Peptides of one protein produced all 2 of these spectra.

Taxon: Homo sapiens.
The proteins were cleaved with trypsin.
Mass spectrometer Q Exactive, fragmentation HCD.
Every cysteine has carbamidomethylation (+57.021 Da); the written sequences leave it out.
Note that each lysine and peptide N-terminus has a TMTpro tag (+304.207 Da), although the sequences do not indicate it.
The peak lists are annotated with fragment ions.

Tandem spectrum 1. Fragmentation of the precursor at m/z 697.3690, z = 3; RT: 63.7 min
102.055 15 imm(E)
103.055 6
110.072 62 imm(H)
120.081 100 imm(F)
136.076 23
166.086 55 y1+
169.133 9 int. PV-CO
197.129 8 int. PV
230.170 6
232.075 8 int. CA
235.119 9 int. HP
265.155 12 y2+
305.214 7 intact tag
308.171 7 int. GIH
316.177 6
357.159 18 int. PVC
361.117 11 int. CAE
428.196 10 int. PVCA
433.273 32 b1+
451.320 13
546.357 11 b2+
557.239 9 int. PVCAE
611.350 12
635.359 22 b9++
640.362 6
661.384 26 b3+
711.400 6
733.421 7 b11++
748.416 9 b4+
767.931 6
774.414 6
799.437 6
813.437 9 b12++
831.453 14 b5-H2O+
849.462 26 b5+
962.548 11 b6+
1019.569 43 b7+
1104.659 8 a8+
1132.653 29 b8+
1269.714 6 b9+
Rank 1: QLDSTIGIHPVCAEVF (99%)

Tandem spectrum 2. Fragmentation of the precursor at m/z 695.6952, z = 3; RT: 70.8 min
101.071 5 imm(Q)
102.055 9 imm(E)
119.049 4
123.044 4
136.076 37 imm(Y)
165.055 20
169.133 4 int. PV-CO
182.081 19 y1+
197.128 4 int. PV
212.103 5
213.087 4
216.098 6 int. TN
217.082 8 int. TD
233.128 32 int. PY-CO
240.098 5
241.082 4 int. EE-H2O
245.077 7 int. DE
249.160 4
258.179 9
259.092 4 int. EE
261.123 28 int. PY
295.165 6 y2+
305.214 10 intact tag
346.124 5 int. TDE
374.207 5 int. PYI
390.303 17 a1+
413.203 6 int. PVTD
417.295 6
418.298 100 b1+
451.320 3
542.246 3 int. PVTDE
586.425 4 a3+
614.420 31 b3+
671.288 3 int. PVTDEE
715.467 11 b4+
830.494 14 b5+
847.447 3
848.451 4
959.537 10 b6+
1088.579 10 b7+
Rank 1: IPVTDEEQTNVPYIY (99%)

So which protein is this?
Thioredoxin reductase 1, cytoplasmic (TXNRD1, Q16881).

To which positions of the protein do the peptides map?
IPVTDEEQTNVPYIY (466-480), QLDSTIGIHPVCAEVF (614-629).

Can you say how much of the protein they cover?
In residues: 31 of 649, or 5%.